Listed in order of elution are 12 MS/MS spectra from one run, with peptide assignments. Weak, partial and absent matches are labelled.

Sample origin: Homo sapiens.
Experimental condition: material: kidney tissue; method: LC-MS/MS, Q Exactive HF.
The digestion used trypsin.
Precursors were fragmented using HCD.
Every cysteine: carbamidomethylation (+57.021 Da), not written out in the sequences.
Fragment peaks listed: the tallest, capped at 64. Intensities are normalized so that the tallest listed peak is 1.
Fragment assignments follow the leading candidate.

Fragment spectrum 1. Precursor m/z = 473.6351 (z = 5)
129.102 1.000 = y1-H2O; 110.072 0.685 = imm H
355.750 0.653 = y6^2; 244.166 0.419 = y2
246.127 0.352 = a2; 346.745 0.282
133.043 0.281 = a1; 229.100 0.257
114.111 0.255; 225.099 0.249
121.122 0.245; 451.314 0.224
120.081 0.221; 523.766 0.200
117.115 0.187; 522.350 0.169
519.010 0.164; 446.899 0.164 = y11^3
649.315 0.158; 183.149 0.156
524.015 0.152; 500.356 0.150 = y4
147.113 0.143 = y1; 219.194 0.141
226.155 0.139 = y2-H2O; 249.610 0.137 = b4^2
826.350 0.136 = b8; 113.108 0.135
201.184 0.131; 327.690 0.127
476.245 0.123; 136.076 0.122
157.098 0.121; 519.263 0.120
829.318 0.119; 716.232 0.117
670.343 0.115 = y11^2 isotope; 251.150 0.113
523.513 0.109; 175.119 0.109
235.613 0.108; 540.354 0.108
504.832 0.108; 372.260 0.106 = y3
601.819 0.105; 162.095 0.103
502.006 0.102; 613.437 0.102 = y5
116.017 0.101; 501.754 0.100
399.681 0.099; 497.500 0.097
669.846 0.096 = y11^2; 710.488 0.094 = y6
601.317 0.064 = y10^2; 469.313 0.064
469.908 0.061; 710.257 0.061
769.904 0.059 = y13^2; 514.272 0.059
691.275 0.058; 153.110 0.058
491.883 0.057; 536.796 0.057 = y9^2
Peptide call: CLSHDGGVLSHESCDPLKKPK
Match confidence: 0.99
Mass error: +1.2 ppm
Explained intensity: 45%
Protein match: A disintegrin and metalloproteinase with thrombospondin motifs 1 (ADAMTS1, Q9UHI8)
Order not shown by the fragments: C1-H4, D5-V8, L9-S10, S13-D15

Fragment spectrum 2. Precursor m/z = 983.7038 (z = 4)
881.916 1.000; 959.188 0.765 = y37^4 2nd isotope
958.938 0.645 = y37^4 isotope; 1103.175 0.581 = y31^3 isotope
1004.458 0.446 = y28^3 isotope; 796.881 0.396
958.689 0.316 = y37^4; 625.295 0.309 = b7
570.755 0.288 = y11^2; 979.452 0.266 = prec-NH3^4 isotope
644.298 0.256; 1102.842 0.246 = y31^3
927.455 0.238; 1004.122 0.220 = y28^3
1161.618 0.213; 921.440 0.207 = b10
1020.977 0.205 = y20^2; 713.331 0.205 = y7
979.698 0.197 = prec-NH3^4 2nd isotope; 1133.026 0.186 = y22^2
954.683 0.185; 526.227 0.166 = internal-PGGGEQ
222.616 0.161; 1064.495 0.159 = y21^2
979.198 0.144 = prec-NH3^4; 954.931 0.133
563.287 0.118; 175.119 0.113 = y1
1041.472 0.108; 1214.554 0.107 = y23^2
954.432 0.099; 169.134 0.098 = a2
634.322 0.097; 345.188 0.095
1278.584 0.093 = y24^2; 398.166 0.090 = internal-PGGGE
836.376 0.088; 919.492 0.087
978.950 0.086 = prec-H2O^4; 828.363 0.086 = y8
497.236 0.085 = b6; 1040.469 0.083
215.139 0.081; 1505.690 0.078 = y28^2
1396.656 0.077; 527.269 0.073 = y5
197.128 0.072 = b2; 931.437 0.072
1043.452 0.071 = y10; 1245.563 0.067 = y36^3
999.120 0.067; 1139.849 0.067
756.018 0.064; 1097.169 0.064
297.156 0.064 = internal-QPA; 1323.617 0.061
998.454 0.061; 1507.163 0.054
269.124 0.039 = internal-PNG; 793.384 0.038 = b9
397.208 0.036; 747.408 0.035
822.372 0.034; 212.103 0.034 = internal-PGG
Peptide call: VPGGGEQPAQPNGWQYHSPSRPGSTAFPSQDGETGGHR at M+1
Match confidence: 0.80
Lower-ranked matches: VPGGGEQPAQPN[Deamidated]GWQYHSPSRPGSTAFPSQDGETGGHR 0.05
Protein match: Pleckstrin homology domain-containing family A member 6 (PLEKHA6, Q9Y2H5)

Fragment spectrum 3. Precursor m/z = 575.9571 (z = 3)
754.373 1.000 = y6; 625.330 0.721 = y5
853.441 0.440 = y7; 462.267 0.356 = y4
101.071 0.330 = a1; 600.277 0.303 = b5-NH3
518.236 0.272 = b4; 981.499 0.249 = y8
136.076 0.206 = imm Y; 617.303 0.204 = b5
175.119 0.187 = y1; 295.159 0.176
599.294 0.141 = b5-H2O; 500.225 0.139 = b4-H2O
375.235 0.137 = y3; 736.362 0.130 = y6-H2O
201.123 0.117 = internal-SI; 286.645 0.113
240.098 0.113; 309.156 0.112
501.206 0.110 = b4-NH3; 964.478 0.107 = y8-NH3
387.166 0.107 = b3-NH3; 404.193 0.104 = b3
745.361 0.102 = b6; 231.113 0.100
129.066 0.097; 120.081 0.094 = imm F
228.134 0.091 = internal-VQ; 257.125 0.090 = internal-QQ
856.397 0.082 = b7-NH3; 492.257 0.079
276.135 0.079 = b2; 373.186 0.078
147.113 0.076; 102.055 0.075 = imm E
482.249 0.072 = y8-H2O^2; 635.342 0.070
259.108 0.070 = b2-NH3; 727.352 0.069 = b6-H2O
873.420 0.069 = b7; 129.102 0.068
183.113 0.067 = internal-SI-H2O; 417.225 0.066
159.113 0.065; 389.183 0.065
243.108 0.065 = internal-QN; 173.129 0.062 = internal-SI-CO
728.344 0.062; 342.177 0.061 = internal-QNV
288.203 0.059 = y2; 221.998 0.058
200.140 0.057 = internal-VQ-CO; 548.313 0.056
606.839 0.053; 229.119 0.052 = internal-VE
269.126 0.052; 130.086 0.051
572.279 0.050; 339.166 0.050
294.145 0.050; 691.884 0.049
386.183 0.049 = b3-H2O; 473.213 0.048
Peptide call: QFQNVQQVEYSSIR
Match confidence: 0.99
Mass error: +0.7 ppm
Explained intensity: 78%
Protein match: E3 ubiquitin-protein ligase RNF213 (RNF213, Q63HN8)
Order not shown by the fragments: Q1-F2

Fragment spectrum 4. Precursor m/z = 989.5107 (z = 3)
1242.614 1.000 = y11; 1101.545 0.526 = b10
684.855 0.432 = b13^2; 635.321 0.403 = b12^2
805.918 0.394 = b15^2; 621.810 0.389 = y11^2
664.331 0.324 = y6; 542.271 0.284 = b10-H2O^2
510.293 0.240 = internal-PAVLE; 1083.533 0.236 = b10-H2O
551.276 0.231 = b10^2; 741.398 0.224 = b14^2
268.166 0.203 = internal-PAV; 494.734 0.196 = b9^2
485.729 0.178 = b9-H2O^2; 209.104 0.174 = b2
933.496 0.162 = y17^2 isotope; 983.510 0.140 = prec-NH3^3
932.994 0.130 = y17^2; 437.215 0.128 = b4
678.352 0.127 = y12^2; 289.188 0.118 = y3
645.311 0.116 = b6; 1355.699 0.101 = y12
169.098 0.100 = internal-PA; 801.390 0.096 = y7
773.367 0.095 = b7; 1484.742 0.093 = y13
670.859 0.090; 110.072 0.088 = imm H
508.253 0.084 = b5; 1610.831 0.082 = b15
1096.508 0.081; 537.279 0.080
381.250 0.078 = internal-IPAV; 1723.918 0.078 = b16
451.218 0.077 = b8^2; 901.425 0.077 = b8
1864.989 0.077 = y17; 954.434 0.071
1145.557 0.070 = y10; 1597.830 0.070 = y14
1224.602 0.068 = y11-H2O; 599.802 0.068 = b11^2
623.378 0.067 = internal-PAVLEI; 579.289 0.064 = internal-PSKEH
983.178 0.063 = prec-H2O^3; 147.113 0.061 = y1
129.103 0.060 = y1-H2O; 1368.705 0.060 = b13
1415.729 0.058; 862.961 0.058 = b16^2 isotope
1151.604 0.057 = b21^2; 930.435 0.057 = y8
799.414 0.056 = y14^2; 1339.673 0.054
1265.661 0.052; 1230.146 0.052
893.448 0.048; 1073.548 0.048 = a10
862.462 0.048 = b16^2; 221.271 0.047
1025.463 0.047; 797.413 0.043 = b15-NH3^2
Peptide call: HALDAHQQSIPAVLEIPSKEHPYDAAK at M+1
Match confidence: 0.90
Explained intensity: 93%
Protein match: V-type proton ATPase subunit F (ATP6V1F, Q16864)
Order not shown by the fragments: H1-A2, L3-D4, S18-K19, P22-D24

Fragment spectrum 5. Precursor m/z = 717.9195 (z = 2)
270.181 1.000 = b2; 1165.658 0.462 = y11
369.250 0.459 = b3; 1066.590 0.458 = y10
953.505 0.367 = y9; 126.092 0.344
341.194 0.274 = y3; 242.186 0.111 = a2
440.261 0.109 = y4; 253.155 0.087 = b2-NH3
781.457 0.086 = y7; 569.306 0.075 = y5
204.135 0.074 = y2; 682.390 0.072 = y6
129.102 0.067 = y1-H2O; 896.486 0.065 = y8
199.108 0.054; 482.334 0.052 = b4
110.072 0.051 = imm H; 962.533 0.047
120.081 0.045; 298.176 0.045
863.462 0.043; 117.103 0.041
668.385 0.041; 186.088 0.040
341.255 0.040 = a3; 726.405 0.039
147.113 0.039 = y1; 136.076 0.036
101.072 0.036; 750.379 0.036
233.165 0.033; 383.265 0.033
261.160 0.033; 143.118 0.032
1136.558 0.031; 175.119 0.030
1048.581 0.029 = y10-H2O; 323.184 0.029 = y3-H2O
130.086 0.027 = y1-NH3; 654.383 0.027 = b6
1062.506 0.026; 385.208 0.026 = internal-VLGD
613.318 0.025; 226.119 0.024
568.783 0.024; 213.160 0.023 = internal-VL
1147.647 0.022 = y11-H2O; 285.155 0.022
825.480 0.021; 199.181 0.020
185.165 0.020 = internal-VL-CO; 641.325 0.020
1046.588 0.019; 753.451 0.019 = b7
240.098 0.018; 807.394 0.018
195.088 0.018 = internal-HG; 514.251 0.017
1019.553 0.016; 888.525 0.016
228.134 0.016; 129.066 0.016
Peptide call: [Acetyl]-VKVLGDVIEVHGK
Match confidence: 0.90
Lower-ranked matches: VK[Acetyl]VLGDVIEVHGK 0.10
Mass error: +0.2 ppm
Explained intensity: 75%
Protein match: Alpha-crystallin B chain (CRYAB, P02511)
Order not shown by the fragments: V1-K2

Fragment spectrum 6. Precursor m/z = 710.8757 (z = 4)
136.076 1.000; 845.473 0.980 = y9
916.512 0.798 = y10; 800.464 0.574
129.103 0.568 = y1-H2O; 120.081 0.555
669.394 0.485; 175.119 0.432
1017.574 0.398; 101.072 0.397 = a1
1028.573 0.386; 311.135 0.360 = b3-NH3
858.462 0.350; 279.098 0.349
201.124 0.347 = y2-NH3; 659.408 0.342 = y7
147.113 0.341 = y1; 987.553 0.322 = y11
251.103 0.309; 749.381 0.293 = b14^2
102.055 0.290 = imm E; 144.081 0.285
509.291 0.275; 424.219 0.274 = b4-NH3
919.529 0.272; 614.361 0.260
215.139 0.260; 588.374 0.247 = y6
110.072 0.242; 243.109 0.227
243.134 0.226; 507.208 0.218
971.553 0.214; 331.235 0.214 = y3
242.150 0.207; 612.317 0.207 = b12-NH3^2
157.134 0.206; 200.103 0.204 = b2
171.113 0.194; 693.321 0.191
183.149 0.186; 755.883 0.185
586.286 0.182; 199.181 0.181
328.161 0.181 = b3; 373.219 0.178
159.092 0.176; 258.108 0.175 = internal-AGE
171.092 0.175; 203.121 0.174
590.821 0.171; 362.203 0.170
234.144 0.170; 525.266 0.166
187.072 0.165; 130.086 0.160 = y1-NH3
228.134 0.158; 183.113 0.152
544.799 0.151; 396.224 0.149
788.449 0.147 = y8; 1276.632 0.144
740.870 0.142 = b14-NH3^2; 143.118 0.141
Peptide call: QAQILASEAEKAEQINQAAGEASAVLAK at M+1
Match confidence: 0.90
Explained intensity: 38%
Protein match: Stomatin-like protein 2, mitochondrial (STOML2, Q9UJZ1)
Order not shown by the fragments: Q1-A2, I4-Q14, I15-Q17, S23-V25, L26-A27

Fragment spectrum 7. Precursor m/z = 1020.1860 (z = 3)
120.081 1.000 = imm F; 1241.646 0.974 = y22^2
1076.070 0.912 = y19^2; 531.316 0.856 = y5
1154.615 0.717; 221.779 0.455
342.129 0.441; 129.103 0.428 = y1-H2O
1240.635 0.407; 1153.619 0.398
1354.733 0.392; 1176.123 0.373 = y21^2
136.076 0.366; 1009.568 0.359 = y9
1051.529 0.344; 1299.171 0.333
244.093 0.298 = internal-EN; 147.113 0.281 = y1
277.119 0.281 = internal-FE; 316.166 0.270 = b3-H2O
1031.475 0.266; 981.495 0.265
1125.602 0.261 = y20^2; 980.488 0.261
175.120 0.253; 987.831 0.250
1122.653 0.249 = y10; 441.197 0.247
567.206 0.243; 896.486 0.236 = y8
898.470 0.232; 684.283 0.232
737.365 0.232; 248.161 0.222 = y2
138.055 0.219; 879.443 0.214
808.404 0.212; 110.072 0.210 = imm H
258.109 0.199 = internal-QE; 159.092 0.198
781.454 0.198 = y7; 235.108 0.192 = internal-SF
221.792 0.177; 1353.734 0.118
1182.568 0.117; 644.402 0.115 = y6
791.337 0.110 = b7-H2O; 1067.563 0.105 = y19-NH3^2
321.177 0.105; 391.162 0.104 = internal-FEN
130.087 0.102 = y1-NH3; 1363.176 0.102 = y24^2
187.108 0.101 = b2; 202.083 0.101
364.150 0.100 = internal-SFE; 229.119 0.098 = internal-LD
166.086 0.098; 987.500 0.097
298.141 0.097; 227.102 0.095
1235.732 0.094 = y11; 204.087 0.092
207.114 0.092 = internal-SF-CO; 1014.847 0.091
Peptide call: VSFENMTVGEESKQEQLILDHLPSVTK
Match confidence: 0.99
Mass error: +1.1 ppm
Explained intensity: 52%
Protein match: A-kinase anchor protein 9 (AKAP9, Q99996)
Order not shown by the fragments: V1-S2, E4-N5, G9-Q16, P23-V25

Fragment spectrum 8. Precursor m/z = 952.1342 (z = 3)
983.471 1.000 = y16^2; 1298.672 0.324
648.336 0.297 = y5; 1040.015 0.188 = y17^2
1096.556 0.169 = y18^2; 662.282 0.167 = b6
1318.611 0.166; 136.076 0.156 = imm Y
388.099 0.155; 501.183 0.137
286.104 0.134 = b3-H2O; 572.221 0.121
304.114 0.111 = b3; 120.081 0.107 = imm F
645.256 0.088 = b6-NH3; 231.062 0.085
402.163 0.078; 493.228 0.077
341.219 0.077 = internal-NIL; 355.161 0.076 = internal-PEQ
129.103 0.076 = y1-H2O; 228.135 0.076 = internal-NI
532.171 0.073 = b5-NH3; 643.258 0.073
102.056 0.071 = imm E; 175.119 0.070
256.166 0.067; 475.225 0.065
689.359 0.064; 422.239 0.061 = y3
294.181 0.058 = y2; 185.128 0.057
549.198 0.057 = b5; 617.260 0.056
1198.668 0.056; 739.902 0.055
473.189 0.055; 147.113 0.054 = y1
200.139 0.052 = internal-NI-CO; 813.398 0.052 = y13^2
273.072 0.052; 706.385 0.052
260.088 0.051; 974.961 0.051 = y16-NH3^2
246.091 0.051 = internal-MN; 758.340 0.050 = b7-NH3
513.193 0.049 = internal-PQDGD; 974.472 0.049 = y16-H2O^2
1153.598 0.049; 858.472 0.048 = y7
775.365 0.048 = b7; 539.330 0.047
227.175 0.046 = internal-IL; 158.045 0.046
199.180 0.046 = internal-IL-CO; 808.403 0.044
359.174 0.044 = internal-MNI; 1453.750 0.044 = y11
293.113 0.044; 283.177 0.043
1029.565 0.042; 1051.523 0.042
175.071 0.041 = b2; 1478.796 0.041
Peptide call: SSEMNILIPQDGDYREFPIPEQFK at M+1
Match confidence: 0.90
Explained intensity: 62%
Protein match: Adenylyl cyclase-associated protein 2 (CAP2, P40123)
Order not shown by the fragments: M4-N5, P9-D11, G12-D13, Y14-F17, P18-I19, P20-E21

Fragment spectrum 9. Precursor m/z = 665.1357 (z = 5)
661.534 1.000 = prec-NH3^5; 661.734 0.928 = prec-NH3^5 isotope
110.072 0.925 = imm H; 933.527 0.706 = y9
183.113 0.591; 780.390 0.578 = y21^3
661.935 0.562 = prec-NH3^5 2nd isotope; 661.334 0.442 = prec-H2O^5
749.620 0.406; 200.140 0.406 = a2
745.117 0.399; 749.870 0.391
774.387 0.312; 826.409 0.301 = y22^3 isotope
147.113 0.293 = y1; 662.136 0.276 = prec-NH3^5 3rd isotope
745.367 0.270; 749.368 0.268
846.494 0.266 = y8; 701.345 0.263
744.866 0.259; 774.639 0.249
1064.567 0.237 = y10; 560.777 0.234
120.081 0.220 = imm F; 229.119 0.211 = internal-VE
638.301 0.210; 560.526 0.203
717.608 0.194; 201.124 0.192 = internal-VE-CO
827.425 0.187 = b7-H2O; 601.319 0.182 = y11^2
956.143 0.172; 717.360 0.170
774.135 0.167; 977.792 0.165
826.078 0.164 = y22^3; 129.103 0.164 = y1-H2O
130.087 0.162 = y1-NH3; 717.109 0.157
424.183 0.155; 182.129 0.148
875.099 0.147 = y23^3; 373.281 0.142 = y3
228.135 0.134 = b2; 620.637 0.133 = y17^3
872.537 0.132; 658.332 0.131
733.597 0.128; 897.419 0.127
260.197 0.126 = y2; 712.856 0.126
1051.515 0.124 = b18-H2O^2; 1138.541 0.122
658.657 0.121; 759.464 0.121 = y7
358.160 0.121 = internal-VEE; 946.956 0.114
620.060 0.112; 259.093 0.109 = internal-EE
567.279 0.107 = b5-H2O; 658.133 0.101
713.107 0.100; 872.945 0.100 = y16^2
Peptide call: QVVEEIFHPERPDSVDIEHMSSGLTDLLK at M+1
Match confidence: 0.90
Explained intensity: 59%
Protein match: Sec1 family domain-containing protein 2 (SCFD2, Q8WU76)
Order not shown by the fragments: Q1-V2, V3-I6, P9-P12, S14-E18, G23-D26

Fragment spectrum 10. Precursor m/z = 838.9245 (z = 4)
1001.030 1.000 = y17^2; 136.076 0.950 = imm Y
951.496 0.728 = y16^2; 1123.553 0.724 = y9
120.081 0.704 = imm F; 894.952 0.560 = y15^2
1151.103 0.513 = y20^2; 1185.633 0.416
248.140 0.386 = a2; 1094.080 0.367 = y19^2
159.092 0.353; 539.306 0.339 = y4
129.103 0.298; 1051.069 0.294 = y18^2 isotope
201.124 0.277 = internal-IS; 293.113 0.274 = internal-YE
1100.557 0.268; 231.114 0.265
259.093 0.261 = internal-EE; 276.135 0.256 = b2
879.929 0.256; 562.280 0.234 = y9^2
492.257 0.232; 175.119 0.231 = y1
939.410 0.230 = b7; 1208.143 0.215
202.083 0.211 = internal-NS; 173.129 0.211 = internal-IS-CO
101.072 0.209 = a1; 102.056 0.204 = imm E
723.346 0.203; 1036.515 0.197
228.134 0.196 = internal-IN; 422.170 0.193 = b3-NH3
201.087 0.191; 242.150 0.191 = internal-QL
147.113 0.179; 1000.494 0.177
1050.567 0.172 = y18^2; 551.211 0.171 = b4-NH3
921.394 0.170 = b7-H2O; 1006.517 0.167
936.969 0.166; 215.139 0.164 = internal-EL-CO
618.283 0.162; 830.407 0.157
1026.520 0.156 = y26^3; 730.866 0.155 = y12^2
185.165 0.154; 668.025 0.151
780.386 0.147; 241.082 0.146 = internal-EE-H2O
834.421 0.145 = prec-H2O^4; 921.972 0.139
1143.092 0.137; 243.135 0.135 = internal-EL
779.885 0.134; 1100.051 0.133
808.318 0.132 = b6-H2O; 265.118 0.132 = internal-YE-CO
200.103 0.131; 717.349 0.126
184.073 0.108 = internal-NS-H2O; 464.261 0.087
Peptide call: QFYEEELINSVVISQLSHIPEDKDHQVR
Match confidence: 0.90
Mass error: -1.4 ppm
Explained intensity: 69%
Protein match: Tuberin (TSC2, P49815)
Order not shown by the fragments: Q1-F2, Y3-L7, S14-L16, S17-I19, P20-D24, H25-V27

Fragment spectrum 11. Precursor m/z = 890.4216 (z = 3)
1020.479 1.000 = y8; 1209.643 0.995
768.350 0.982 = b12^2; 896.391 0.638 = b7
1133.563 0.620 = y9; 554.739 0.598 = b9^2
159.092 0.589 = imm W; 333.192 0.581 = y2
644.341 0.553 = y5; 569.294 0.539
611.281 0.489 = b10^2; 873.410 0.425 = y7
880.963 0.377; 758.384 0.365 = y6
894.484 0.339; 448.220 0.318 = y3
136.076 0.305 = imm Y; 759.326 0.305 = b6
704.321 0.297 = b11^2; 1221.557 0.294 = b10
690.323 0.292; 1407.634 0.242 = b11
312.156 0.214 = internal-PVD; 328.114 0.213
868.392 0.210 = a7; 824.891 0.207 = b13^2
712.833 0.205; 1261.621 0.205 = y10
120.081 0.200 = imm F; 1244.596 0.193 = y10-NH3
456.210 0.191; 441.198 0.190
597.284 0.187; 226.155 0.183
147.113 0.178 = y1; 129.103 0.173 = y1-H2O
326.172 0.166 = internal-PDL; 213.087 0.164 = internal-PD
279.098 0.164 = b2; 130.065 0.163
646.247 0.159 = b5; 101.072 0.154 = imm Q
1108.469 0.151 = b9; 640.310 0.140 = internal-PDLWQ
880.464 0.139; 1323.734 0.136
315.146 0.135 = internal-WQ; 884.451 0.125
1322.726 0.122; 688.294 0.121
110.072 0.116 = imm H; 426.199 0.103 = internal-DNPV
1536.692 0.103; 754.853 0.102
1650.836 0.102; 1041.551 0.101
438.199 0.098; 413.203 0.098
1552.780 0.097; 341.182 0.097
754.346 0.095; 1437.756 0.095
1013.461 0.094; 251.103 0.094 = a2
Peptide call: YDTEHLHPDLWQIFDNPVDWK at M+1
Match confidence: 0.90
Explained intensity: 68%
Protein match: Multifunctional procollagen lysine hydroxylase and glycosyltransferase LH3 (PLOD3, O60568)
Order not shown by the fragments: Y1-D2, T3-H5, P8-D9, P17-V18

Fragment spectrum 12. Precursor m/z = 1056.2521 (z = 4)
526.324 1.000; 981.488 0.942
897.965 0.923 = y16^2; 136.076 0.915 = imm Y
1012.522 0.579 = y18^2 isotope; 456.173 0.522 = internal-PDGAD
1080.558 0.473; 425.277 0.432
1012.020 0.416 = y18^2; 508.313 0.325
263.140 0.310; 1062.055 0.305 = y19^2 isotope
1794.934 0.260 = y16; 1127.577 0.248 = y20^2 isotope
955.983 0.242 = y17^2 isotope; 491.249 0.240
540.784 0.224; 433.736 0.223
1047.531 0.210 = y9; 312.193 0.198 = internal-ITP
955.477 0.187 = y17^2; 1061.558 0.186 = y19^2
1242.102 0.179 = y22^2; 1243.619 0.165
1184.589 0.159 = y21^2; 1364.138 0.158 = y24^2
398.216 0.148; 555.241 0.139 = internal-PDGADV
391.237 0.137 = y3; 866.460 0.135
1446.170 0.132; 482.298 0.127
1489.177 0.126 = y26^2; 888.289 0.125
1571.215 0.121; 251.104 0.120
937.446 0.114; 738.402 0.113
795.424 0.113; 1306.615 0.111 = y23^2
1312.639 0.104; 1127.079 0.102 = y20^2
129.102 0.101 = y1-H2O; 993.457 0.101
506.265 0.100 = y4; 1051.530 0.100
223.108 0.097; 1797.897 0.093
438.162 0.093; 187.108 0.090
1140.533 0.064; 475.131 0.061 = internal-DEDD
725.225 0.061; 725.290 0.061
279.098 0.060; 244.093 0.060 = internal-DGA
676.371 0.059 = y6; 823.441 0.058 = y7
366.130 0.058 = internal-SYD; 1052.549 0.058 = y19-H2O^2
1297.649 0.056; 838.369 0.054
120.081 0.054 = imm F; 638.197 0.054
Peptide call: [Acetyl]-LGTITPDGADVYSYDEDDMVLDPSLAEHLSHFGIDMLK
Match confidence: 0.90
Mass error: +8.2 ppm
Explained intensity: 51%
Protein match: Ubiquitin carboxyl-terminal hydrolase 5 (USP5, P45974)
Order not shown by the fragments: L1-Y12, S13-Y14, P23-L29, S30-H31, G33-I34, M36-K38